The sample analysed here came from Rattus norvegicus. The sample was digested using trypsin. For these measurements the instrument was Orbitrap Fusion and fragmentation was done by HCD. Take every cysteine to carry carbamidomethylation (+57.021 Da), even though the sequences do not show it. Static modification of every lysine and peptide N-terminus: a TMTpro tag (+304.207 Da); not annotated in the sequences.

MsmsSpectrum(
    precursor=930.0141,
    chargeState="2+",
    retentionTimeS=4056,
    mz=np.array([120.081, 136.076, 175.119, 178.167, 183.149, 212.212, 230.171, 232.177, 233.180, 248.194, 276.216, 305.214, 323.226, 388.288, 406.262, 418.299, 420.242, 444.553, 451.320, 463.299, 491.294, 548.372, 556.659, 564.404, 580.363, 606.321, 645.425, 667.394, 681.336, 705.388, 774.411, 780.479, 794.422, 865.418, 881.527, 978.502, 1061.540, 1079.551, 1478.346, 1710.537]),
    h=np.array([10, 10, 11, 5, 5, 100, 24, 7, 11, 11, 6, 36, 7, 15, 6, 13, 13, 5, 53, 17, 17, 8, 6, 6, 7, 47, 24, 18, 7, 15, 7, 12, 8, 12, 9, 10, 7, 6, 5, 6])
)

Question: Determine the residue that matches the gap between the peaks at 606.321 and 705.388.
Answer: The peaks are 99.067 apart, matching valine (V) with residue mass 99.068.

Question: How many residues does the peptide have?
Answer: 10 amino acid residues.

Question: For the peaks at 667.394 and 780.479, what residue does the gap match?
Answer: Subtraction gives 113.085, which matches the residue mass of leucine or isoleucine (L/I) (113.084).

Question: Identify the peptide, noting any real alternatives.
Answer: WDVCLTLSEK, 99%

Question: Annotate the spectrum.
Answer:
| m/z | ion |
|---|---|
| 305.214 | intact tag |
| 451.320 | y1 |
| 463.299 | a1 |
| 491.294 | b1 |
| 580.363 | y2 |
| 606.321 | b2 |
| 667.394 | y3 |
| 705.388 | b3 |
| 780.479 | y4 |
| 865.418 | b4 |
| 881.527 | y5 |
| 978.502 | b5 |
| 1061.540 | b6-H2O |
| 1079.551 | b6 |

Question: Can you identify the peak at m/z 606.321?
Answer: m/z 606.321 is due to b2, that is, the first 2 residues (WD), charge 1+.

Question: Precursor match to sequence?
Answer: The m/z calculates to 930.0151, so the error is -1.0 ppm.

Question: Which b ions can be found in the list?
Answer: b1, b2, b3, b4, b5 and b6.

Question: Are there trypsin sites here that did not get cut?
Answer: No missed cleavages.